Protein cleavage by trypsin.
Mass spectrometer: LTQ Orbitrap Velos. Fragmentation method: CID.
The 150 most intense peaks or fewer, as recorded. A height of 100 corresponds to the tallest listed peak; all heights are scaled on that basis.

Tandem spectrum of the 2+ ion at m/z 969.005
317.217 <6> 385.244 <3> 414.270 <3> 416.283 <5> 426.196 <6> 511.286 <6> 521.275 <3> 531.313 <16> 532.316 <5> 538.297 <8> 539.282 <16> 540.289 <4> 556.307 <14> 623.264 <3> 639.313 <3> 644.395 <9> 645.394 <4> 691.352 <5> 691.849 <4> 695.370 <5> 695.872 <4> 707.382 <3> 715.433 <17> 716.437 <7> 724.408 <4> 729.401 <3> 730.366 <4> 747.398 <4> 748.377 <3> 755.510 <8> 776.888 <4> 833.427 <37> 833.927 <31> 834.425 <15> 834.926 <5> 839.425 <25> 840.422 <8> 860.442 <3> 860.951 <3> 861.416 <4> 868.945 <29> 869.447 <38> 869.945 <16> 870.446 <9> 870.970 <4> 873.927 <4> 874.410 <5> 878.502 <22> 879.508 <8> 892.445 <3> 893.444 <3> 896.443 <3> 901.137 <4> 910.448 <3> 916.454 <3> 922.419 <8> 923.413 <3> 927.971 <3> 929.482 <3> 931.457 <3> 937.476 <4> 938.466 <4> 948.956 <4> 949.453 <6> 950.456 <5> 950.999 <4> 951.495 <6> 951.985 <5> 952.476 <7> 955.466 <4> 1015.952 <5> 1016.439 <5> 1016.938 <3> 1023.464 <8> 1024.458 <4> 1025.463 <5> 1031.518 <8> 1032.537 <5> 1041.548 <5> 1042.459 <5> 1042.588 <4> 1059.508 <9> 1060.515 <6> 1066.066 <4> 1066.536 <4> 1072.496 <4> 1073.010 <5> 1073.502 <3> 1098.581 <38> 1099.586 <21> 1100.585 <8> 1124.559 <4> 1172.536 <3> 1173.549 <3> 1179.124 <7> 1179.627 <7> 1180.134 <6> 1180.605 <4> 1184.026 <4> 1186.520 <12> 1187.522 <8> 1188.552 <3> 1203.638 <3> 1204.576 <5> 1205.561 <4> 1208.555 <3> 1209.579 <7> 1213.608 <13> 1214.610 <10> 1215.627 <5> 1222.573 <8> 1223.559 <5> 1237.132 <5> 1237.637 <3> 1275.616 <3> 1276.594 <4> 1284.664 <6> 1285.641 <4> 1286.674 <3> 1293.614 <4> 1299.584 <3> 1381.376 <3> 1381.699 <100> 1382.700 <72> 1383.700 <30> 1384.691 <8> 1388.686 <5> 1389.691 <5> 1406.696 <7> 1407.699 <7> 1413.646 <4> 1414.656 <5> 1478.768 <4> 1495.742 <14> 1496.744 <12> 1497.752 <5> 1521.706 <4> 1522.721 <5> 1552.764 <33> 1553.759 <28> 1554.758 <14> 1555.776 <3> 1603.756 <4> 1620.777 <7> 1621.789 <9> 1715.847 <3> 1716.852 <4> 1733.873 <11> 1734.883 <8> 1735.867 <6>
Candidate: SLAIGNPADGYYALDVIGK (confident, 99%)
Formula: C88H137N21O28
Theoretical neutral mass: 1935.9942 Da
Share of listed intensity explained: 70%
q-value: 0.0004
Neutral mass: 1935.995 Da
Order taken from the database: S1-L2, P7-A8, G18-K19
Annotated peaks: y3 = 317.22, b4 = 385.24, y4 = 416.28, y5 = 531.31, y5 isotope = 532.32, b6-H2O = 538.30, b6-NH3 = 539.28, b6-NH3 isotope = 540.29, b6 = 556.31, y6 = 644.40, y6 isotope = 645.39, y13++ = 691.35, y13++ isotope = 691.85, y7 = 715.43, y7 isotope = 716.44, y14++ = 748.38, y15++ = 776.89, y16++ = 833.43, y16++ isotope = 833.93, y16++ 2nd isotope = 834.43, y16++ 3rd isotope = 834.93, b9 = 839.43, b9 isotope = 840.42, y17-NH3++ = 860.44, y17-NH3++ isotope = 860.95, y17++ = 868.95, y17++ isotope = 869.45, y17++ 2nd isotope = 869.95, y17++ 3rd isotope = 870.45, y8 = 878.50, y8 isotope = 879.51, b10 = 896.44, a11 = 1031.52, b11 = 1059.51, b11 isotope = 1060.52, y10 = 1098.58, y10 isotope = 1099.59, y10 2nd isotope = 1100.59, b12-H2O = 1204.58, y11 = 1213.61, y11 isotope = 1214.61, b12 = 1222.57, b13-NH3 = 1276.59, b13 = 1293.61, y13 = 1381.70, y13 isotope = 1382.70, y13 2nd isotope = 1383.70, b14-H2O = 1388.69, b14-H2O isotope = 1389.69, b14 = 1406.70, b14 isotope = 1407.70, y14 = 1495.74, y14 isotope = 1496.74, y14 2nd isotope = 1497.75, b15 = 1521.71, b15 isotope = 1522.72, y15 = 1552.76, y15 isotope = 1553.76, y15 2nd isotope = 1554.76, b16-NH3 = 1603.76, b16 = 1620.78, b16 isotope = 1621.79, b17-H2O = 1715.85, b17-NH3 = 1716.85, b17 = 1733.87, b17 isotope = 1734.88